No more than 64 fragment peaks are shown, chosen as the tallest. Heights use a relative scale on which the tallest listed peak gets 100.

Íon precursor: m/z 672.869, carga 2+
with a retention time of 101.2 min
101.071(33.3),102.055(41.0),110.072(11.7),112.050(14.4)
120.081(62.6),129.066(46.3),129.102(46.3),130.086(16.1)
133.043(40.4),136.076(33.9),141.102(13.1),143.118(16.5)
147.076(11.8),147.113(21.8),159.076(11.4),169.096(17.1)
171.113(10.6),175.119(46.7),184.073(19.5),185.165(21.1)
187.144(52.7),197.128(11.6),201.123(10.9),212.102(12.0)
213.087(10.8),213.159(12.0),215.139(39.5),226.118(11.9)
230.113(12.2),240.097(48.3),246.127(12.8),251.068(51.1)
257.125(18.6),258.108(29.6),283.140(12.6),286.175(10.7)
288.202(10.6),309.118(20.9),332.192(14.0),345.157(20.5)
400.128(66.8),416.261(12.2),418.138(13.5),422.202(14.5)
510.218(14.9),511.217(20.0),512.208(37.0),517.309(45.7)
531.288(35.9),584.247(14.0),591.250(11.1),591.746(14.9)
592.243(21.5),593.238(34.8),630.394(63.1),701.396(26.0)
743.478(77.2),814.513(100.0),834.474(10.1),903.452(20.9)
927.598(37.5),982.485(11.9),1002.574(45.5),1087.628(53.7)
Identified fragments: 175.119: y1 +R; 288.202: y2 +L; 416.261: y3 +Q; 517.309: y4 +T; 630.394: y5 +L; 743.478: y6 +L; 814.513: y7 +A; 927.598: y8 +L; 1087.628: y9 +C[Carbamidomethyl]; 258.108: b2 +EQ; 418.138: b3 +C[Carbamidomethyl]; 240.097: b2-H2O; 400.128: b3-H2O; 584.247: b5-H2O; 102.055: a1; 230.113: a2; 345.157: internal C[Carbamidomethyl]LA; 101.071: imm. Q; 133.043: imm. C(cam)
Possible identities:
1. EQC[Carbamidomethyl]LALLTQLR 99%
Modifications: carbamidomethylation on C3
Calculated monoisotopic mass: 1343.7231 Da
Explained intensity: 44%
Backbone bonds with an ion: 9 of 10
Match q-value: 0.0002
Precursor neutral mass: 1343.723 Da
Residues the ladder does not order: E1-Q2

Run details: Sample organism: Chlorella vulgaris. Experimental condition: material: whole cells; treatment: spark discharge; extract: pellet; time: directly processed. Proteolysis was carried out with trypsin. Mass spectrometer: Q Exactive. Fragmentation method: HCD.